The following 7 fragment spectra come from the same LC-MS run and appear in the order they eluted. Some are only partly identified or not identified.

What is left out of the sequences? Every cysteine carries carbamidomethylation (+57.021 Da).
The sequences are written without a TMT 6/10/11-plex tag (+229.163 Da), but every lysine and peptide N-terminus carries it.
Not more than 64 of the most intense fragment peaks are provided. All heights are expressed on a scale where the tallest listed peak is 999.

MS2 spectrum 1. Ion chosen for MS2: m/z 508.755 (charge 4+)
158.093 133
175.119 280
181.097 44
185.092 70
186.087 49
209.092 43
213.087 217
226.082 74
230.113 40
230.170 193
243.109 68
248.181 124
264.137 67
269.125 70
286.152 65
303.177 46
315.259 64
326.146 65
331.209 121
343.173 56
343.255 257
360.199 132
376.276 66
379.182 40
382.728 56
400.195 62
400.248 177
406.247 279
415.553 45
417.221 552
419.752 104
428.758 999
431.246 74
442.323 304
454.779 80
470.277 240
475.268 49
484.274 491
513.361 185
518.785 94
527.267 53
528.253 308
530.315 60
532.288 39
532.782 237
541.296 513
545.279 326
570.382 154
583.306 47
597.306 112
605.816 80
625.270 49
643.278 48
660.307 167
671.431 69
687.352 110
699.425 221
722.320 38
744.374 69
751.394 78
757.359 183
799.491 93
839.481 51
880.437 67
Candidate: LVAGEM(+15.99)GQNEPDQGGQR at M+1 (85%); else something else (15%)
Calculated monoisotopic mass: 2029.9690 Da; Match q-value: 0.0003
Ions assigned:
175.119  y1+
303.177  y2+
360.199  y3+
417.221  y4+
545.279  y5+
660.307  y6+
757.359  y7+
379.182  y7++
343.255  b1+
442.323  b2+
513.361  b3+
570.382  b4+
699.425  b5+
158.093  y1-NH3+
286.152  y2-NH3+
343.173  y3-NH3+
400.195  y4-NH3+
528.253  y5-NH3+
643.278  y6-NH3+
839.481  b7-CH4SO+
315.259  a1+
671.431  a5+
243.109  internal QGG
230.170  intact tag

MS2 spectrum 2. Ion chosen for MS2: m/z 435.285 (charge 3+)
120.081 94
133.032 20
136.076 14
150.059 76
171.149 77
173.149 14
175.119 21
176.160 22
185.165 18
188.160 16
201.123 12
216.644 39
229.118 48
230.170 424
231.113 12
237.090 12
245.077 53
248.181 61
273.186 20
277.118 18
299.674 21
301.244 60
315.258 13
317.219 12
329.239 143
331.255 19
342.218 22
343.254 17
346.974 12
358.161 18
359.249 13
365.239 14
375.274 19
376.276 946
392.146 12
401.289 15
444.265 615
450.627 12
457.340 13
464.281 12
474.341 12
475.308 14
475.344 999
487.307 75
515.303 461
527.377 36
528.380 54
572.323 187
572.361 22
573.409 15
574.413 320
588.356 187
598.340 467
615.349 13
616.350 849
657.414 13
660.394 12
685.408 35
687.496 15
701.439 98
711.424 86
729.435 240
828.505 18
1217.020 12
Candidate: VDATIVVK at M+1 (99%)
Calculated monoisotopic mass: 1301.8324 Da; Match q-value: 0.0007
Ions assigned:
376.276  y1+
475.344  y2+
574.413  y3+
687.496  y4+
329.239  b1+
444.265  b2+
515.303  b3+
616.350  b4+
729.435  b5+
828.505  b6+
359.249  y1-NH3+
598.340  b4-H2O+
711.424  b5-H2O+
301.244  a1+
487.307  a3+
588.356  a4+
701.439  a5+
230.170  intact tag

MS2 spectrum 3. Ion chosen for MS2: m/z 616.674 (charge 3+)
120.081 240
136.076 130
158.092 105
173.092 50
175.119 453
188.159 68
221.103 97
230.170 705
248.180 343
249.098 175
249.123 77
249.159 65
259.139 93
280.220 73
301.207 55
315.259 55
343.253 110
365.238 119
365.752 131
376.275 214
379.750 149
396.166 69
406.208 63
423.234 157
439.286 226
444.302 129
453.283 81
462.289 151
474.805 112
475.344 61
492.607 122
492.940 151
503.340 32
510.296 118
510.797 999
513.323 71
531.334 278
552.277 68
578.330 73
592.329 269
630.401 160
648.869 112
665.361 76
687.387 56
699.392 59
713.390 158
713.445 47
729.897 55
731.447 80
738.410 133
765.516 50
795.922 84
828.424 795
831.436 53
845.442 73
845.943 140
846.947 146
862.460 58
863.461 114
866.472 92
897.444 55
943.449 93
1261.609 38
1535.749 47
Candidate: KGNFN(+0.98)YIEFTR (99%)
Calculated monoisotopic mass: 1846.9983 Da; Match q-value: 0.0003
Ions assigned:
175.119  y1+
423.234  y3+
552.277  y4+
665.361  y5+
828.424  y6+
943.449  y7+
379.750  b3++
453.283  b4++
510.797  b5++
592.329  b6++
648.869  b7++
713.390  b8++
158.092  y1-NH3+
259.139  y2-NH3+
406.208  y3-NH3+
249.123  internal FT
120.081  imm. F
136.076  imm. Y
230.170  intact tag

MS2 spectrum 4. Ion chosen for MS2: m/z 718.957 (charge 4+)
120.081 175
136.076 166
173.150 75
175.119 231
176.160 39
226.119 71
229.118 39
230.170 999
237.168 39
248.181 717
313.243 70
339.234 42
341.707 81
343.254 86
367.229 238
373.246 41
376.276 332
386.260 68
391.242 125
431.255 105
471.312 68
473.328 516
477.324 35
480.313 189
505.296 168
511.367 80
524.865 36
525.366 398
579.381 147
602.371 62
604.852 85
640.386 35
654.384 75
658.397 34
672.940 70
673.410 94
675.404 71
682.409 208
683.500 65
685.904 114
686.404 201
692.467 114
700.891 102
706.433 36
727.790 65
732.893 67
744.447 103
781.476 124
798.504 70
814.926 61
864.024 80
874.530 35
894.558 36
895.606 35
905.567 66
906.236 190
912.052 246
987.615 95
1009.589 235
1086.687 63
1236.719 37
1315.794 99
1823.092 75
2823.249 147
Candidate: HIVLKPPTIVTQVIEVNKR at M+1 (99%)
Calculated monoisotopic mass: 2870.8042 Da; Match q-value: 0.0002
Ions assigned:
175.119  y1+
373.246  y4++
874.530  y5+
987.615  y6+
1086.687  y7+
1315.794  y9+
658.397  y9++
1823.092  y14+
912.052  y14++
367.229  b1+
480.313  b2+
579.381  b3+
692.467  b4+
525.366  b5++
672.940  b8++
339.234  a1+
683.500  internal IVLK
230.170  intact tag

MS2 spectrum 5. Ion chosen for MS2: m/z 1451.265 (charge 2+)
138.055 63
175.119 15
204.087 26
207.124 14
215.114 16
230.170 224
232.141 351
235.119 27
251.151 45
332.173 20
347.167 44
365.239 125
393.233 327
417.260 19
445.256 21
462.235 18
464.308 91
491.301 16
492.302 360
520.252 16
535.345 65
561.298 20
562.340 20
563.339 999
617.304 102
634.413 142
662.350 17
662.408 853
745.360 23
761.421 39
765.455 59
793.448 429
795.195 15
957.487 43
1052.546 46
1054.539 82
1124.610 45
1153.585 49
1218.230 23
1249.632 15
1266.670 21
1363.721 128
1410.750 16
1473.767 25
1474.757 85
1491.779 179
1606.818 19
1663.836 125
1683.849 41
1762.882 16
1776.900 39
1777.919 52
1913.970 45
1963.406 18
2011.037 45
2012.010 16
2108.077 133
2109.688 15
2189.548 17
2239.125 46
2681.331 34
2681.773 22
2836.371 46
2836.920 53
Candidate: YVAVMPPHIGDQPLTGAYTVTLDGR at M+1 (99%)
Calculated monoisotopic mass: 2899.5105 Da; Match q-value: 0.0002
Ions assigned:
175.119  y1+
232.141  y2+
347.167  y3+
561.298  y5+
761.421  y7+
1052.546  y10+
1153.585  y11+
1266.670  y12+
1363.721  y13+
1491.779  y14+
1606.818  y15+
1663.836  y16+
1776.900  y17+
1913.970  y18+
957.487  y18++
2011.037  y19+
2108.077  y20+
1054.539  y20++
2239.125  y21+
393.233  b1+
492.302  b2+
563.339  b3+
662.408  b4+
793.448  b5+
1124.610  b8+
215.114  y2-NH3+
1249.632  y12-NH3+
1473.767  y14-H2O+
1474.757  y14-NH3+
365.239  a1+
464.308  a2+
535.345  a3+
634.413  a4+
765.455  a5+
207.124  internal PH-CO
235.119  internal PH
251.151  internal HI
332.173  internal PPH
445.256  internal PPHI
520.252  internal PHIGD
617.304  internal PPHIGD
230.170  intact tag
1777.919  y17+ M+1

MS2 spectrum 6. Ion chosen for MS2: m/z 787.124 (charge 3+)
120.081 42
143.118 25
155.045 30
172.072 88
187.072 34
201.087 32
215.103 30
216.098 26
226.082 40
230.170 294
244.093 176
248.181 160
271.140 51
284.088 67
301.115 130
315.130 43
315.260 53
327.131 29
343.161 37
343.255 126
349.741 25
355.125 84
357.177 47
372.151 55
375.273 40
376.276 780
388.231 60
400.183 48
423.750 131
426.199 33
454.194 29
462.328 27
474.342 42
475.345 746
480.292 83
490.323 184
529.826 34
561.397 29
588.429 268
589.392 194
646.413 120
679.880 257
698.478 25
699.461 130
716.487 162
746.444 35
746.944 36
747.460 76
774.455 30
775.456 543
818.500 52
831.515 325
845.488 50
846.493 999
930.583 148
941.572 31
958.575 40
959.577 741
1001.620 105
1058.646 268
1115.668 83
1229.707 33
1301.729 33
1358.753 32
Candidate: LFVGEALVGNEAVDQLVK (99%)
Calculated monoisotopic mass: 2358.3564 Da; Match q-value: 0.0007
Ions assigned:
376.276  y1+
475.345  y2+
588.429  y3+
716.487  y4+
831.515  y5+
930.583  y6+
1001.620  y7+
1301.729  y10+
343.255  b1+
490.323  b2+
589.392  b3+
646.413  b4+
775.456  b5+
846.493  b6+
959.577  b7+
1058.646  b8+
1115.668  b9+
1229.707  b10+
1358.753  b11+
698.478  y4-H2O+
699.461  y4-NH3+
941.572  b7-H2O+
315.260  a1+
462.328  a2+
561.397  a3+
747.460  a5+
818.500  a6+
172.072  internal GN
187.072  internal GE
201.087  internal EA
215.103  internal VD
216.098  internal NE-CO
226.082  internal NE-H2O
244.093  internal NE
271.140  internal VGN
301.115  internal GNE
315.130  internal NEA
343.161  internal VDQ
357.177  internal DQL
372.151  internal GNEA
400.183  internal VGNE
120.081  imm. F
230.170  intact tag

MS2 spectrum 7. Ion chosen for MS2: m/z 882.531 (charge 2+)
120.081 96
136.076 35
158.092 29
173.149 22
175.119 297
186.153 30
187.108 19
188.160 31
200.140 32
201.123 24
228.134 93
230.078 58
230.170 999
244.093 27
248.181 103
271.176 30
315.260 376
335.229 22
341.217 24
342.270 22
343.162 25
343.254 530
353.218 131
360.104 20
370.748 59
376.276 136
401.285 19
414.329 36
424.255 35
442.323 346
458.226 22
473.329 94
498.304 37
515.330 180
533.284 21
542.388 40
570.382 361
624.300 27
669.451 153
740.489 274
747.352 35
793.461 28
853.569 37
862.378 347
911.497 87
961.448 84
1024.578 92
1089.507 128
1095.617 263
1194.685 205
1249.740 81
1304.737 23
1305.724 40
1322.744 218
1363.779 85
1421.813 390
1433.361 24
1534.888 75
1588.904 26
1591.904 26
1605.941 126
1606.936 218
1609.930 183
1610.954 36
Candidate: IVQVALN(-17.03)GLENILR (70%); else something else (30%)
Ions assigned:
175.119  y1+
401.285  y3+
515.330  y4+
911.497  y8+
1024.578  y9+
1095.617  y10+
1194.685  y11+
1322.744  y12+
1421.813  y13+
343.254  b1+
442.323  b2+
570.382  b3+
669.451  b4+
740.489  b5+
853.569  b6+
1249.740  b10+
1363.779  b11+
158.092  y1-NH3+
271.176  y2-NH3+
498.304  y4-NH3+
1304.737  y12-H2O+
1305.724  y12-NH3+
315.260  a1+
414.329  a2+
542.388  a3+
200.140  internal VQ-CO
228.134  internal VQ
244.093  internal EN
341.217  internal NIL
230.170  intact tag

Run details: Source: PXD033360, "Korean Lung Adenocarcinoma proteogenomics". The material is from Homo sapiens. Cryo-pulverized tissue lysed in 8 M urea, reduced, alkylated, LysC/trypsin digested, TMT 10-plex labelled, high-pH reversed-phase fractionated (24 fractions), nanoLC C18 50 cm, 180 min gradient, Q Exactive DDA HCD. Protein digestion was performed with trypsin. Acquired on Q Exactive with HCD.